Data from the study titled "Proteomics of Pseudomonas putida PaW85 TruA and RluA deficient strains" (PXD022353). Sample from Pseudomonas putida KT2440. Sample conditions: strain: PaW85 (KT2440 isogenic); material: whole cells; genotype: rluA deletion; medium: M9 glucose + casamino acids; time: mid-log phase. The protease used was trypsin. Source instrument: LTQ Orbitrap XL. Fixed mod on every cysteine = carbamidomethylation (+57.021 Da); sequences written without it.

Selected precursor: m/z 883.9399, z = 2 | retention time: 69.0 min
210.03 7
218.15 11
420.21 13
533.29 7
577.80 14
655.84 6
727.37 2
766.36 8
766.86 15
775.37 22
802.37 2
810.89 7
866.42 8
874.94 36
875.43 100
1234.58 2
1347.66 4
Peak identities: 218.15 is y2, 420.21 is y4, 533.29 is y5, 727.37 is y7, 655.84 is y12^2+, 1234.58 is b12, 1347.66 is b13, 775.37 is b15^2+, 810.89 is b16^2+, 766.36 is b15-18^2+, 766.86 is b15-17^2+, 802.37 is b16-17^2+, 874.94 is precursor-18^2+, 875.43 is precursor-17^2+
Potential peptides:
#1 QAAADANRELGHLSDAK: fairly high, 90%
Molecular formula: C72H119N25O27
Error: -3.1 ppm
Share of listed intensity explained: 89%
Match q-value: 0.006
Protein match: Aspartate ammonia-lyase (aspA, Q88C45)
Location: 62-78
Species: Pseudomonas putida
Measured neutral mass: 1765.865 Da
Order taken from the database: Q1-D5, A6-L10, G11-H12, S14-D15